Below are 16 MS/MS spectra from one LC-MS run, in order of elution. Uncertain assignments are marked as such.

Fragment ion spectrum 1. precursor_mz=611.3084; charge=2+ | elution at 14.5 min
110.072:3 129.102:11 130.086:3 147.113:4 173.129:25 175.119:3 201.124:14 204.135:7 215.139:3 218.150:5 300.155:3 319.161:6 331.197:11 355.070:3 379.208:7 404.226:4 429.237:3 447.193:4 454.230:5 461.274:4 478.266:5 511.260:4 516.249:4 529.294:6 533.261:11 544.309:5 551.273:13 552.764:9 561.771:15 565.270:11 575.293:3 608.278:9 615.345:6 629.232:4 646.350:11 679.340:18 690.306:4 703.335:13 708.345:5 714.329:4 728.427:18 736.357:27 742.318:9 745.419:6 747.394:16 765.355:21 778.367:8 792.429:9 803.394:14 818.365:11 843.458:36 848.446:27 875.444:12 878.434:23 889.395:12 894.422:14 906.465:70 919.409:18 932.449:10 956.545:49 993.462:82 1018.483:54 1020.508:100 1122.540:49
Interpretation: VTDGLGQPIDGK and a sodium ion in place of a proton (+21.982 Da), position not fixed by the fragments
Probability: 0.90
Alternatives: none
Identified fragments: 147.11 = y1, 204.14 = y2, 454.23 = y4, 551.27 = y5, 679.34 = y6, 736.36 = y7, 906.47 = y9, 1122.54 = y11, 561.77 = y11^2, 201.12 = b2, 1018.48 = b10, 129.10 = y1-18, 130.09 = y1-17, 552.76 = y11-18^2, 173.13 = a2

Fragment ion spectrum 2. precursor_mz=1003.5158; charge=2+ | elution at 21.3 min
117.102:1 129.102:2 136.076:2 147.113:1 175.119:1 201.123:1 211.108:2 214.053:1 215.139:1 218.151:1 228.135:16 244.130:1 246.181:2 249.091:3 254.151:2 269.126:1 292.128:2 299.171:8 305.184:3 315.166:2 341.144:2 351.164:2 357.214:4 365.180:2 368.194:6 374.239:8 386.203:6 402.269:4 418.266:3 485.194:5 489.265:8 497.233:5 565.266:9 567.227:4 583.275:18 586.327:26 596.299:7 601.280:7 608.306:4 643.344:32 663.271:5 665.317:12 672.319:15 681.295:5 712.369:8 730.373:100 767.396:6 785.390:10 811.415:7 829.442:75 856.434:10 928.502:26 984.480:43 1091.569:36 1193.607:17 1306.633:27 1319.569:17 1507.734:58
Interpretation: VQASLNSNTYVVSGPN[+0.9840]QVK
Probability: 0.99
Alternatives: none
Chemical formula: C86H140N24O31; Bonds covered: 14 of 18; Order not shown by the fragments: V1-Q2, N6-T9
Identified fragments: 147.11 = y1, 246.18 = y2, 374.24 = y3, 489.27 = y4, 586.33 = y5, 643.34 = y6, 730.37 = y7, 829.44 = y8, 928.50 = y9, 1091.57 = y10, 1507.73 = y14, 228.14 = b2, 299.17 = b3, 386.20 = b4, 129.10 = y1-18, 357.21 = y3-17, 712.37 = y7-18, 211.11 = b2-17, 368.19 = b4-18, 596.30 = b6-17, 201.12 = SL internal, 244.13 = VSG internal, 315.17 = SLN internal, 341.14 = PN[+0.9840]Q internal, 136.08 = immonium Y

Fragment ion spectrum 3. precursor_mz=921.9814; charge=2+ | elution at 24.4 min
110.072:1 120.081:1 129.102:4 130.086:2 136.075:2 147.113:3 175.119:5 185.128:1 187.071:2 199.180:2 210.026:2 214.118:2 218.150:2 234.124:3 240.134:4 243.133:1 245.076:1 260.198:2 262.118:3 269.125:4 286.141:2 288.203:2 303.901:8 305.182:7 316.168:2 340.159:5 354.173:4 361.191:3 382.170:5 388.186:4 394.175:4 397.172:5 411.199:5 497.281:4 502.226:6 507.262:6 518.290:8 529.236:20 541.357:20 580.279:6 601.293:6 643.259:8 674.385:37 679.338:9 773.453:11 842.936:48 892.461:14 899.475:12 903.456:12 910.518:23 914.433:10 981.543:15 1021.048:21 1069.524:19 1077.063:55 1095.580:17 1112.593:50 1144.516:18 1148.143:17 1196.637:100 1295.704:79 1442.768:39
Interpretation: EGVNFVTNAHVGVNVSAK selected as M+1
Probability: 0.99
Alternatives: none
Chemical formula: C80H128N24O26; Bonds covered: 14 of 17; Order not shown by the fragments: E1-G2, G12-V13, N14-V15
Identified fragments: 147.11 = y1, 218.15 = y2, 305.18 = y3, 518.29 = y5, 674.39 = y7, 773.45 = y8, 910.52 = y9, 981.54 = y10, 1095.58 = y11, 1196.64 = y12, 1295.70 = y13, 1442.77 = y14, 187.07 = b2, 286.14 = b3, 1069.52 = b10, 129.10 = y1-18, 130.09 = y1-17, 382.17 = b4-18, 529.24 = b5-18, 914.43 = b9-18, 214.12 = VN internal, 234.12 = NF-28 internal, 262.12 = NF internal, 110.07 = immonium H, 120.08 = immonium F

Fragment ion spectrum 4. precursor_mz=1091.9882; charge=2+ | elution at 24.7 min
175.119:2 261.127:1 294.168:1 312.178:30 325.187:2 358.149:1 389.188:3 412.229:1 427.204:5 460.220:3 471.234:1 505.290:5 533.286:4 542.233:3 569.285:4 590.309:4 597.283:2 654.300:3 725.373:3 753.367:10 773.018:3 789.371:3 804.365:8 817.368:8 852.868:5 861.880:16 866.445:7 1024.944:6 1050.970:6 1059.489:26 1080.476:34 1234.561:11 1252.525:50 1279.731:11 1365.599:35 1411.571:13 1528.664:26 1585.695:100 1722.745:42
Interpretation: LM[+15.9949]QAHGYIGDFEYVDDHR selected as M+1
Probability: 0.99
Alternatives: none
Chemical formula: C96H136N26O31S; Bonds covered: 13 of 17; Order not shown by the fragments: L1-M2, G9-D10, F11-E12, Y13-V14
Identified fragments: 175.12 = y1, 312.18 = y2, 427.20 = y3, 542.23 = y4, 804.37 = y6, 1080.48 = y8, 1252.53 = y10, 1365.60 = y11, 1528.66 = y12, 1585.70 = y13, 1722.75 = y14, 861.88 = y14^2, 261.13 = b2, 389.19 = b3, 460.22 = b4, 597.28 = b5, 654.30 = b6, 817.37 = b7, 294.17 = y2-18, 852.87 = y14-18^2, 325.19 = b3-64, 533.29 = b5-64, 590.31 = b6-64, 753.37 = b7-64, 569.29 = a5, 789.37 = a7, 1059.49 = precursor-64^2, 358.15 = HGY internal, 471.23 = HGYI internal

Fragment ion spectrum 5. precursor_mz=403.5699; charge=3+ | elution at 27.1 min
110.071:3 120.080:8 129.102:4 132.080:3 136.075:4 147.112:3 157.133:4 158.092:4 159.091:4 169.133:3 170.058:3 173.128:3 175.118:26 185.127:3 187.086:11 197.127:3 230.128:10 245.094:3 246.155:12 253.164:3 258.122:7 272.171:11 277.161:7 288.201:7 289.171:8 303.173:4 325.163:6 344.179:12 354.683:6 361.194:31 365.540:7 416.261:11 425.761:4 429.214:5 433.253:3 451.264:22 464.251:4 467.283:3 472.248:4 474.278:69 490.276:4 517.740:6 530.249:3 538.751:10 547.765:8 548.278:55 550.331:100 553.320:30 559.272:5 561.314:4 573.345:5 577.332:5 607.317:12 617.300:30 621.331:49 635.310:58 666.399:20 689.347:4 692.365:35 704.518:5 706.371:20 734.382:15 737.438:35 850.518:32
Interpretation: IPM[+15.9949]LAIHLQR selected as M+1
Probability: 0.98
Alternatives: none
Chemical formula: C54H94N16O13S; Bonds covered: 8 of 9; Order not shown by the fragments: P2-M3
Identified fragments: 175.12 = y1, 303.17 = y2, 416.26 = y3, 553.32 = y4, 277.16 = y4^2, 666.40 = y5, 737.44 = y6, 850.52 = y7, 425.76 = y7^2, 365.54 = y9^3, 158.09 = y1-17, 110.07 = immonium H

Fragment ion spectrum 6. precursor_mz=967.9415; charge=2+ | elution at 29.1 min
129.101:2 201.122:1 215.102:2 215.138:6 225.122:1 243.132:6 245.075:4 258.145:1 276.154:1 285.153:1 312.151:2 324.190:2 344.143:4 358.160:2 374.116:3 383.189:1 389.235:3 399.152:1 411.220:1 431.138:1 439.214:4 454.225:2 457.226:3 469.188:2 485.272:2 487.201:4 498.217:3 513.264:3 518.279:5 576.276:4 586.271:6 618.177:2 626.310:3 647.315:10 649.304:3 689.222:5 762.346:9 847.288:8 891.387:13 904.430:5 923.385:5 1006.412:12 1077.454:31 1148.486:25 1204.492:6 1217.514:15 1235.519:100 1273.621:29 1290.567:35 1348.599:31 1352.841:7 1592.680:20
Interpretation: ELVDEISAADEDEEIEK selected as M+1
Probability: 0.99
Alternatives: none
Chemical formula: C80H128N18O37; Bonds covered: 14 of 16; Order not shown by the fragments: E1-L2, E16-K17
Identified fragments: 276.15 = y2, 389.24 = y3, 518.28 = y4, 647.32 = y5, 762.35 = y6, 891.39 = y7, 1006.41 = y8, 1077.45 = y9, 1148.49 = y10, 1235.52 = y11, 1348.60 = y12, 1592.68 = y14, 243.13 = b2, 457.23 = b4, 586.27 = b5, 129.10 = y1-18, 258.15 = y2-18, 1217.51 = y11-18, 225.12 = b2-18, 324.19 = b3-18, 439.21 = b4-18, 215.14 = a2, 201.12 = IS internal, 215.10 = VD internal, 245.08 = DE internal, 344.14 = VDE internal, 358.16 = DEI internal, 374.12 = EDE internal, 431.14 = ADED internal, 487.20 = DEEI internal

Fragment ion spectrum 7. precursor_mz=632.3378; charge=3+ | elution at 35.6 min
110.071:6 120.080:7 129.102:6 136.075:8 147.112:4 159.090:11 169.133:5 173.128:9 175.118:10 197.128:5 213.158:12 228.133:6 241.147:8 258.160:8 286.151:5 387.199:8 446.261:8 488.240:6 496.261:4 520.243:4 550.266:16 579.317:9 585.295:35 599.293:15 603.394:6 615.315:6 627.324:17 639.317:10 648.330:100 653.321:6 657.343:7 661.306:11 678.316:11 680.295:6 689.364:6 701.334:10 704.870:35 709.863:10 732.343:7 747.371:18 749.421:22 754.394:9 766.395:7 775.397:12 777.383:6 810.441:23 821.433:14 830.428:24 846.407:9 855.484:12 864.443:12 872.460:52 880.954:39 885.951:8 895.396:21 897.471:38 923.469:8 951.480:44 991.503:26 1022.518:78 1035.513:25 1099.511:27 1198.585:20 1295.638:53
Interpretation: SIWVLPVSDSPKPPSER selected as M+1
Probability: 0.99
Alternatives: none
Chemical formula: C86H136N22O26; Bonds covered: 10 of 16; Order not shown by the fragments: S1-W3, S8-D9, P11-K12, P14-E16
Identified fragments: 175.12 = y1, 488.24 = y4, 585.30 = y5, 810.44 = y7, 897.47 = y8, 1099.51 = y10, 550.27 = y10^2, 1198.59 = y11, 1295.64 = y12, 648.33 = y12^2, 704.87 = y13^2, 754.39 = y14^2, 387.20 = b3, 286.15 = y2-18, 639.32 = y12-18^2, 173.13 = a2, 159.09 = immonium W

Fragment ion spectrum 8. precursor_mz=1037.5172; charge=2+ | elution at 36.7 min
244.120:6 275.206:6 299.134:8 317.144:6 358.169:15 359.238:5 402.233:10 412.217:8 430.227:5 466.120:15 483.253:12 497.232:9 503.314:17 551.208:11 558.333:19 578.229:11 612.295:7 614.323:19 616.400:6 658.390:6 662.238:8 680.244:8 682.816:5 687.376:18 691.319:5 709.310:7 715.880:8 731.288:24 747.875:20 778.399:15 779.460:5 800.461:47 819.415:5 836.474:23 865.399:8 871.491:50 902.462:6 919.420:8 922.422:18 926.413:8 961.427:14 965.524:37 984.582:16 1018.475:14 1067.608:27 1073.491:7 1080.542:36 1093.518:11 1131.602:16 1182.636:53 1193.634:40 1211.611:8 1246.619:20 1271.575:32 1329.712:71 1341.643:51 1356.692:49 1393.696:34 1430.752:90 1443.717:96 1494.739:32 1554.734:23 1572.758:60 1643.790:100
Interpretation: TGGTLAESYLDEGYILDKK selected as M+1
Probability: 0.99
Alternatives: none
Chemical formula: C92H145N21O33; Bonds covered: 13 of 18; Order not shown by the fragments: T1-T4, L16-D17
Identified fragments: 275.21 = y2, 503.31 = y4, 616.40 = y5, 779.46 = y6, 836.47 = y7, 965.52 = y8, 1080.54 = y9, 1193.63 = y10, 1356.69 = y11, 1443.72 = y12, 1572.76 = y13, 1643.79 = y14, 317.14 = b4, 430.23 = b5, 1554.73 = y13-18, 299.13 = b4-18, 412.22 = b5-18, 483.25 = b6-18, 612.30 = b7-18, 402.23 = a5

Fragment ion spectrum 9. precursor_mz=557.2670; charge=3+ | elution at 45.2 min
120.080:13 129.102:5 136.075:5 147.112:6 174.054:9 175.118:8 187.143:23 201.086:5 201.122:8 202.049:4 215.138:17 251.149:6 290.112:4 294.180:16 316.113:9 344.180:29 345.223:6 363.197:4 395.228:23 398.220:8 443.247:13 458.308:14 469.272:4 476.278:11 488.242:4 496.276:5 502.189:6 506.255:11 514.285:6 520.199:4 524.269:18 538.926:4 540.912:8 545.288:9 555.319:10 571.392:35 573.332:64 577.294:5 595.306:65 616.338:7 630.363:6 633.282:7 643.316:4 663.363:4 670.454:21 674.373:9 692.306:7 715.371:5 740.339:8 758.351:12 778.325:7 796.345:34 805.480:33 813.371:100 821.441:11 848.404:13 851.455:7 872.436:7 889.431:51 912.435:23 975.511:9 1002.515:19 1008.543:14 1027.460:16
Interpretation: TLEVAEDVW[+31.9898]AETFK
Probability: 0.90
Alternatives: none
Chemical formula: C75H112N16O27; Bonds covered: 12 of 13; Order not shown by the fragments: T1-L2
Identified fragments: 147.11 = y1, 294.18 = y2, 395.23 = y3, 524.27 = y4, 595.31 = y5, 813.37 = y6, 912.44 = y7, 1027.46 = y8, 215.14 = b2, 344.18 = b3, 443.25 = b4, 514.29 = b5, 758.35 = b7, 129.10 = y1-18, 506.26 = y4-18, 577.29 = y5-18, 796.35 = y6-17, 496.28 = b5-18, 740.34 = b7-18, 187.14 = a2, 201.09 = AE internal, 290.11 = W[+31.9898]A internal, 316.11 = AED internal, 520.20 = W[+31.9898]AET internal, 120.08 = immonium F

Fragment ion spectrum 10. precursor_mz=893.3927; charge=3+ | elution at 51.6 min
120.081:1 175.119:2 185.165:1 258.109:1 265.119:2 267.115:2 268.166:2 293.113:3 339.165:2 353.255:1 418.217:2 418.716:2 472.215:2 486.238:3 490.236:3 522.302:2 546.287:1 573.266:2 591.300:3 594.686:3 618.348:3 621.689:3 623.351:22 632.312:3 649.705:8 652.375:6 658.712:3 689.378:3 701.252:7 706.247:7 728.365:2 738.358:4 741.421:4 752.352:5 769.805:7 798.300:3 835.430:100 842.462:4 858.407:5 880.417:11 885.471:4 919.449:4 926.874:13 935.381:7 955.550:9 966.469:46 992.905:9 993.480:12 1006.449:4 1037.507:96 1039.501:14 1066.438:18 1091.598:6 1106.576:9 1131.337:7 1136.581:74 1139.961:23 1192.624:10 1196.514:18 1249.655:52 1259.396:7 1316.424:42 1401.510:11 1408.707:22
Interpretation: GAC[+57.0215]GC[+57.0215]ESNTGDGAGILVAMPDTFLSR with a sodium ion in place of a proton (+21.982 Da); the site is not settled
Probability: 0.40
Alternatives: none
Identified fragments: 175.12 = y1, 522.30 = y4, 623.35 = y5, 835.43 = y7, 418.22 = y7^2, 966.47 = y8, 1037.51 = y9, 1136.58 = y10, 1249.66 = y11, 1131.34 = b11, 1259.40 = b13, 1316.42 = b14, 120.08 = immonium F, 418.72 = y7^2 M+1

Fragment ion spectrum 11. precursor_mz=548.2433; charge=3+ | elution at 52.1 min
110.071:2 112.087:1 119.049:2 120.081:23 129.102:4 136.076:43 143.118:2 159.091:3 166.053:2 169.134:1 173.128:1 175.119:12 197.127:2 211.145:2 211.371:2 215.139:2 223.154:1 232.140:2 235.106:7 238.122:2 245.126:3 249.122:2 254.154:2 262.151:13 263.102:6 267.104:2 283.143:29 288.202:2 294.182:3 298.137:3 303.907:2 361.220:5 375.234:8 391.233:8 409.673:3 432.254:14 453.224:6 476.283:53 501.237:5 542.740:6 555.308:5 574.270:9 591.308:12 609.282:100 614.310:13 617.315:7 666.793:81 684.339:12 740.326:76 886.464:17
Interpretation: YFDFSSPWDTLSR and a sodium ion in place of a proton (+21.982 Da), position not fixed by the fragments
Probability: 0.90
Alternatives: none
Identified fragments: 175.12 = y1, 262.15 = y2, 375.23 = y3, 476.28 = y4, 609.28 = y10^2, 666.79 = y11^2, 740.33 = y12^2, 245.13 = y2-17, 283.14 = a2, 197.13 = TL-18 internal, 215.14 = TL internal, 235.11 = FS internal, 263.10 = FD internal, 112.09 = immonium R-17, 120.08 = immonium F, 136.08 = immonium Y, 159.09 = immonium W

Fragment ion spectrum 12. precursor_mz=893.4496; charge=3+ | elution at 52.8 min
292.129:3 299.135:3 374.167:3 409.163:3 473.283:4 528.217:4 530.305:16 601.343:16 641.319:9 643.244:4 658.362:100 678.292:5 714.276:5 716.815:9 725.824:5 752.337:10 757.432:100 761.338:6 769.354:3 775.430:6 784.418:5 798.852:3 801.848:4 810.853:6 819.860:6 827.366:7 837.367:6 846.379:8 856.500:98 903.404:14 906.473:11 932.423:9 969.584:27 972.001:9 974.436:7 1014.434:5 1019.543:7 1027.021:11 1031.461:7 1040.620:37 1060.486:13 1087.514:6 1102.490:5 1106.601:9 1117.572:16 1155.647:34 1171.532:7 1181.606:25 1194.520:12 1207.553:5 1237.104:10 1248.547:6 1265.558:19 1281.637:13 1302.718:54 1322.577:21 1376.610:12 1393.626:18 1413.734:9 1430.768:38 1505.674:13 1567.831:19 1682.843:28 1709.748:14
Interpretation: STQGAYQFIDHQFDAIVVGAGGAGLR
Probability: 0.99
Alternatives: none
Chemical formula: C119H180N34O37; Bonds covered: 17 of 25; Cleavage: one end was not made by the enzyme; Order not shown by the fragments: S1-Q3, Y6-Q7, F8-I9, G22-R26
Identified fragments: 473.28 = y5, 530.31 = y6, 601.34 = y7, 658.36 = y8, 757.43 = y9, 856.50 = y10, 969.58 = y11, 1040.62 = y12, 1155.65 = y13, 1302.72 = y14, 1430.77 = y15, 1567.83 = y16, 784.42 = y16^2, 1682.84 = y17, 972.00 = y19^2, 1117.57 = y21^2, 1181.61 = y23^2, 374.17 = b4, 1248.55 = b11, 1376.61 = b12, 819.86 = b14^2, 1709.75 = b15, 1413.73 = y15-17, 1027.02 = y20-18^2, 1237.10 = y24-17^2, 299.14 = b3-18, 1505.67 = b13-18, 810.85 = b14-18^2, 846.38 = b15-18^2, 903.40 = b16-17^2, 292.13 = YQ internal, 528.22 = DHQF internal

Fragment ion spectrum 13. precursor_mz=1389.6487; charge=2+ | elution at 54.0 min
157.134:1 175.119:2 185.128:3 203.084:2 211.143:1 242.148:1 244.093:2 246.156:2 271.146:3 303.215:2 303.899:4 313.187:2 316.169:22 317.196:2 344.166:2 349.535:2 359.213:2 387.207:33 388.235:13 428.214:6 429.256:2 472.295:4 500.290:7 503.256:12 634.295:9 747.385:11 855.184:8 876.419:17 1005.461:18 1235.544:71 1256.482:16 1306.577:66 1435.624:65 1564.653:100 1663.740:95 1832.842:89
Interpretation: AIMALQDSNGLVEEATEEELMDAAAR selected as M+1
Probability: 0.65
Alternatives: AIMALQDSN[+0.9840]GLVEEATEEELMDAAAR [0.30]
The 1 Da shift has two readings: isotope or deamidation.
Identified fragments under the best match: 175.12 = y1, 246.16 = y2, 317.20 = y3, 388.24 = y4, 503.26 = y5, 634.30 = y6, 747.39 = y7, 876.42 = y8, 1005.46 = y9, 1235.54 = y11, 1306.58 = y12, 1435.62 = y13, 1564.65 = y14, 1663.74 = y15, 185.13 = b2, 316.17 = b3, 387.21 = b4, 500.29 = b5, 157.13 = a2, 359.21 = a4, 472.30 = a5, 203.08 = MA internal, 242.15 = LQ internal, 244.09 = QD internal, 313.19 = ALQ internal, 428.21 = ALQD internal

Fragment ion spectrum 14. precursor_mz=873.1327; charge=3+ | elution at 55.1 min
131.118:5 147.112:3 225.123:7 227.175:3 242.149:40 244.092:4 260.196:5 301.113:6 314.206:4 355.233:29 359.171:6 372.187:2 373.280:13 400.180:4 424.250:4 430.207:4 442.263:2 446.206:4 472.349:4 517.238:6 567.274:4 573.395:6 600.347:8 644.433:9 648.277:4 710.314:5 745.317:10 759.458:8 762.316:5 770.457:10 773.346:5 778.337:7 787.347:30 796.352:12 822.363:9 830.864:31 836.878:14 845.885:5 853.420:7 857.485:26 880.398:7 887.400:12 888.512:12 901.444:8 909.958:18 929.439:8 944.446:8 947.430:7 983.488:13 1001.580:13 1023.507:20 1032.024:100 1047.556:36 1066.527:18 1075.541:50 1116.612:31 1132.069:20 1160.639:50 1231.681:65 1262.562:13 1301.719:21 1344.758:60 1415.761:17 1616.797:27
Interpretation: LQLLSPFNAW[+31.9898]NGKDIEDATVLIK
Probability: 0.85
Alternatives: none
Chemical formula: C119H189N29O37; Bonds covered: 18 of 22; Order not shown by the fragments: L1-Q2, N8-W10, G12-K13
Identified fragments: 147.11 = y1, 260.20 = y2, 373.28 = y3, 472.35 = y4, 573.40 = y5, 644.43 = y6, 759.46 = y7, 888.51 = y8, 1001.58 = y9, 1116.61 = y10, 1301.72 = y12, 1415.76 = y13, 909.96 = y16^2, 983.49 = y17^2, 1032.02 = y18^2, 1075.54 = y19^2, 1132.07 = y20^2, 242.15 = b2, 355.23 = b3, 1616.80 = b14, 314.21 = y6-17^2, 901.44 = y16-17^2, 1023.51 = y18-17^2, 1066.53 = y19-18^2, 225.12 = b2-17, 227.18 = LL internal, 359.17 = PFN internal, 430.21 = PFNA internal, 442.26 = QLLS internal, 648.28 = PFNAW[+31.9898] internal, 762.32 = PFNAW[+31.9898]N internal

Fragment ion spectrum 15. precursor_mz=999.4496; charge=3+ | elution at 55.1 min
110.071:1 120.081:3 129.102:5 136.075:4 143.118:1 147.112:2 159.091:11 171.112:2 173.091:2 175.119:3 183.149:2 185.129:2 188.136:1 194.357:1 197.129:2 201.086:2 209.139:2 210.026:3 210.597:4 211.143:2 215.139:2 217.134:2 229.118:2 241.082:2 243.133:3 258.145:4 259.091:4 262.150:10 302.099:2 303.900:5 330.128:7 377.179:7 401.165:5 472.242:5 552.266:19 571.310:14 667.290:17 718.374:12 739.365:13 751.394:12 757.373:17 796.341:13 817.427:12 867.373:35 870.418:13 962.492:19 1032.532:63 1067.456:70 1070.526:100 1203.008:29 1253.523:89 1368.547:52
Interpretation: AEEAVKEALEWLEEN[+0.9840]GEAEAEDFEEK selected as M+1
Probability: 0.75
Alternatives: AEEAVKEALEWLEENGEAEAEDFEEK selected as M+2 [0.15]
The 1 Da shift has two readings: isotope or deamidation.
Identified fragments under the best match: 147.11 = y1, 552.27 = y4, 667.29 = y5, 796.34 = y6, 867.37 = y7, 1067.46 = y9, 1253.52 = y11, 1368.55 = y12, 201.09 = b2, 330.13 = b3, 401.17 = b4, 757.37 = b7, 1070.53 = b10, 129.10 = y1-18, 258.15 = y2-18, 739.37 = b7-18, 173.09 = a2, 143.12 = AV-28 internal, 171.11 = AV internal, 185.13 = AL internal, 215.14 = LE-28 internal, 241.08 = EE-18 internal, 243.13 = LE internal, 259.09 = EE internal, 302.10 = EN[+0.9840]G internal, 120.08 = immonium F, 159.09 = immonium W

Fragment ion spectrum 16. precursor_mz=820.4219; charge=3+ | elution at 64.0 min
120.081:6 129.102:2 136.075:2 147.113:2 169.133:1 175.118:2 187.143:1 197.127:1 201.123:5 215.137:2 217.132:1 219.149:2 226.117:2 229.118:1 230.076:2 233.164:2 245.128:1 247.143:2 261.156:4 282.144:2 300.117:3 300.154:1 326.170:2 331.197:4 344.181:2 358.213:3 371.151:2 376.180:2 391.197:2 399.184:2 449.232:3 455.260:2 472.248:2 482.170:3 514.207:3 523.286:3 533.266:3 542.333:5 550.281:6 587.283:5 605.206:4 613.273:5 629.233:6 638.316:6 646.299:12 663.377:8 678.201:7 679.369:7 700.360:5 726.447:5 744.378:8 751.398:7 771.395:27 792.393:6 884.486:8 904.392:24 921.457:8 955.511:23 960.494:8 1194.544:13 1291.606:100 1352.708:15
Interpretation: NDPLFLAIALVPSDAEEITSNTK selected as M+1
Probability: 0.99
Alternatives: none
Chemical formula: C109H176N26O38; Bonds covered: 13 of 22; Order not shown by the fragments: N1-D2, P3-F5, L10-V11, S13-A15, S20-T22
Identified fragments: 147.11 = y1, 449.23 = y4, 550.28 = y5, 663.38 = y6, 921.46 = y8, 1194.54 = y11, 1291.61 = y12, 646.30 = y12^2, 230.08 = b2, 587.28 = b5, 700.36 = b6, 771.40 = b7, 884.49 = b8, 955.51 = b9, 129.10 = y1-18, 533.27 = y5-17, 169.13 = VP-28 internal, 187.14 = IT-28 internal, 197.13 = VP internal, 215.14 = IT internal, 233.16 = LF-28 internal, 261.16 = LF internal, 300.12 = PSD internal, 326.17 = DPL internal, 344.18 = EIT internal, 358.21 = PLF internal, 399.18 = VPSD internal, 542.33 = PLFLA internal, 120.08 = immonium F

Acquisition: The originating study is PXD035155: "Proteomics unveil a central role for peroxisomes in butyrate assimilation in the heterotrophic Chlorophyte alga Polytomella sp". The sample originates from Polytomella sp. SAG 198.80. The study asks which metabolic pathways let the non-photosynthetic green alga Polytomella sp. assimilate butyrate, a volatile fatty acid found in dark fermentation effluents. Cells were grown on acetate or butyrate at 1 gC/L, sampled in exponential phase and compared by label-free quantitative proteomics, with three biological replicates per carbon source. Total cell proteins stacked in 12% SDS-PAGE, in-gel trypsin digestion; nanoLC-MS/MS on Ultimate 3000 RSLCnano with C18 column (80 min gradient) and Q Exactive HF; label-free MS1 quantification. Experimental condition: strain: SAG 198.80; material: cells; medium: HAP medium with acetate (1 gC/L); time: exponential growth phase. enzyme=trypsin. The peptides were measured on Q Exactive HF.